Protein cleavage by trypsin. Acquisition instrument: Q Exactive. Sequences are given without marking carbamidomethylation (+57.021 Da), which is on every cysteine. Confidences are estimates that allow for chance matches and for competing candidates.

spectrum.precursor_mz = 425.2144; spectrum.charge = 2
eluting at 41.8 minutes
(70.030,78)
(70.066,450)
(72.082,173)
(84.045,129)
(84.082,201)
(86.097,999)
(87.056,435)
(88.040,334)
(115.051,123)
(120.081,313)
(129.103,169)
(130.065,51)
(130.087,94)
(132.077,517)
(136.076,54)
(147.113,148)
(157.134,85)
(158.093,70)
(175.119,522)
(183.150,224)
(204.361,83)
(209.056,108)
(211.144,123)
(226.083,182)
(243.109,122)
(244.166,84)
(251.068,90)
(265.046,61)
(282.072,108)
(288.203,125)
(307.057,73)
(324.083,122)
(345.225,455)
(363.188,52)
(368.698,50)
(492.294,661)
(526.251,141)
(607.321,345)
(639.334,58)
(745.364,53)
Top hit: NQDFGIR
Confidence: weak, 50%
Lower-ranked matches: NQDFGLR - weak, 50%
Precursor neutral mass: 848.414 Da
Labelled peaks, assuming the first:
84.045: Imm-Q-NH3
86.097: Imm-L/I
87.056: a1
88.040: Imm-D
120.081: Imm-F
158.093: y1-NH3
175.119: y1
226.083: b2-NH3
243.109: b2
288.203: y2
345.225: y3
492.294: y4
607.321: y5